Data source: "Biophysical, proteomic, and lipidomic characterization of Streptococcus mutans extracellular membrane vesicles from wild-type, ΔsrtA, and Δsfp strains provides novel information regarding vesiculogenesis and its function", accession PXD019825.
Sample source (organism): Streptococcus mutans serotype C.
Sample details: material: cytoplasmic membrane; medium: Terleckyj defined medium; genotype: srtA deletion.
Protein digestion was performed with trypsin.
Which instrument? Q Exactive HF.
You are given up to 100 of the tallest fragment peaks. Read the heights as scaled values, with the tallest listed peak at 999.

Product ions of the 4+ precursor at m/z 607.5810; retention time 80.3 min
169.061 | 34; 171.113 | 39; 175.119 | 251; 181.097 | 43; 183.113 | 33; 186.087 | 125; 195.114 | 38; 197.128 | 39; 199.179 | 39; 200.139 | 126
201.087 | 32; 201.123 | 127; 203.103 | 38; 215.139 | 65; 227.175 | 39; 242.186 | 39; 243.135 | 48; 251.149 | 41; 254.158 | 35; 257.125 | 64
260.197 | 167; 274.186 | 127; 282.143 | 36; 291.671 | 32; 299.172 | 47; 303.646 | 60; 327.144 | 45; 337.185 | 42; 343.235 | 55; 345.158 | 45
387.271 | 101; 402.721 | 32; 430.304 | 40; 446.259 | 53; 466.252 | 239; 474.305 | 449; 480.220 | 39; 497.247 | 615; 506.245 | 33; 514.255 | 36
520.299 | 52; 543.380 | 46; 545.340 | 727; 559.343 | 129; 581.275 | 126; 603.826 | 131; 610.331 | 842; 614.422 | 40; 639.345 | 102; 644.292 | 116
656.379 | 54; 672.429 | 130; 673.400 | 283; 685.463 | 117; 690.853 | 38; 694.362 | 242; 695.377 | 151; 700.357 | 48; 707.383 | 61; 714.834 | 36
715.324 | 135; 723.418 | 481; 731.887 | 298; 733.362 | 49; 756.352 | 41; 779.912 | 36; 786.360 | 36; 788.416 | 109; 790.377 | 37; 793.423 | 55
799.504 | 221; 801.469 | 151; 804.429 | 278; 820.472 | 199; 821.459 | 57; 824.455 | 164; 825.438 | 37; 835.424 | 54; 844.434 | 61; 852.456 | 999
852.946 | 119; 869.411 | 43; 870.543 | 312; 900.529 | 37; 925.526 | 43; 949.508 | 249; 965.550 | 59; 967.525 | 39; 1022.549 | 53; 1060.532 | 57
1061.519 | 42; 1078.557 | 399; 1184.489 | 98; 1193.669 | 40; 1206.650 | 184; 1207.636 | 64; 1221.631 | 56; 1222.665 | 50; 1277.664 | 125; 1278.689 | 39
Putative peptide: RPQDLIELGQAKEEFQASLVR 0.99
Mods: none
Precursor mass error: +1.3 ppm
Protein: Aconitate hydratase A (acn, Q59938)
Position in protein: 370-390
Organism: Streptococcus mutans
Measured neutral mass: 2426.295 Da
Order taken from the database: R1-P2, Q3-D4
Annotation:
- y1+, 175.119
- y2+, 274.186
- y3+, 387.271
- y4+, 474.305
- y5+, 545.340
- y6+, 673.400
- y7+, 820.472
- y8+, 949.508
- y9+, 1078.557
- y10+, 1206.650
- y10++, 603.826
- y11+, 1277.664
- y11++, 639.345
- y13++, 731.887
- y14++, 788.416
- y15++, 852.946
- b2+, 254.158
- b4+, 497.247
- b5+, 610.331
- b6+, 723.418
- b7+, 852.456
- b8+, 965.550
- b9+, 1022.549
- b14++, 804.429
- y6-NH3+, 656.379
- y8-H2O++, 466.252
- y9-H2O+, 1060.532
- y9-NH3+, 1061.519
- y12-H2O++, 694.362
- y14-NH3++, 779.912
- y15-NH3++, 844.434
- b4-NH3+, 480.220
- b7-NH3+, 835.424
- internal LG, 171.113
- internal SL-H2O, 183.113
- internal GQ, 186.087
- internal LI-CO, 199.179
- internal AK, 200.139
- internal SL, 201.123
- internal IE-CO, 215.139
- internal LI, 227.175
- internal IE, 243.135
- internal GQA, 257.125
- internal LGQ, 299.172
Likely co-fragmented peptide: KQEEEAATEADPTEVELLADIK [z=4] - y2+ 260.197, y4+ 446.259, y5+ 559.343, b5+ 644.292, y6+ 672.429, b6+ 715.324, b7+ 786.360, y7+ 801.469